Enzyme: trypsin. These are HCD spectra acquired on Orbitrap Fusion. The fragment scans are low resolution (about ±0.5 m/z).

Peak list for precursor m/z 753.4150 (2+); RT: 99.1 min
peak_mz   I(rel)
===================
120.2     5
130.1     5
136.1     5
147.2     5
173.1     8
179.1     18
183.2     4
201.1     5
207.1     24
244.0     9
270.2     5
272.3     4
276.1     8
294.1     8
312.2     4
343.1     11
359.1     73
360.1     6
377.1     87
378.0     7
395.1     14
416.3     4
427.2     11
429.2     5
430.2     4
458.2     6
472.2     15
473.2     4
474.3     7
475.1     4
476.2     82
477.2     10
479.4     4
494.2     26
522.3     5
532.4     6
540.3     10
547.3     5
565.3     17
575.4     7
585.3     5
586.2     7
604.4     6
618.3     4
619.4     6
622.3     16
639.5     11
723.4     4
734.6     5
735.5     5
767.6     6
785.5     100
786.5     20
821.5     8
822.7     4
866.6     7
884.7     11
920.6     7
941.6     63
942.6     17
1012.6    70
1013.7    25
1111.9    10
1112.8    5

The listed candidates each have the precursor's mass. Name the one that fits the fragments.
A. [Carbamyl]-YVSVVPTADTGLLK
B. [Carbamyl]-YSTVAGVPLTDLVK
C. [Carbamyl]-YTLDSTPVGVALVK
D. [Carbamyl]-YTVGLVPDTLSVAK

B

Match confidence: 90%
Interpreted peaks: 130.1 -> y1-NH3, 136.1 -> Y immonium, 147.2 -> y1, 179.1 -> a1, 207.1 -> b1, 276.1 -> b2-H2O, 294.1 -> b2, 377.1 -> b3-H2O, 378.0 -> b3-H2O isotope, 395.1 -> b3, 474.3 -> y4, 476.2 -> b4-H2O, 477.2 -> b4-H2O isotope, 494.2 -> b4, 547.3 -> b5-H2O, 565.3 -> b5, 575.4 -> y5, 604.4 -> b6-H2O, 622.3 -> b6, 767.6 -> y7-H2O, 785.5 -> y7, 786.5 -> y7 isotope, 866.6 -> y8-H2O, 884.7 -> y8, 941.6 -> y9, 942.6 -> y9 isotope, 1012.6 -> y10, 1013.7 -> y10 isotope, 1111.9 -> y11, 1112.8 -> y11 isotope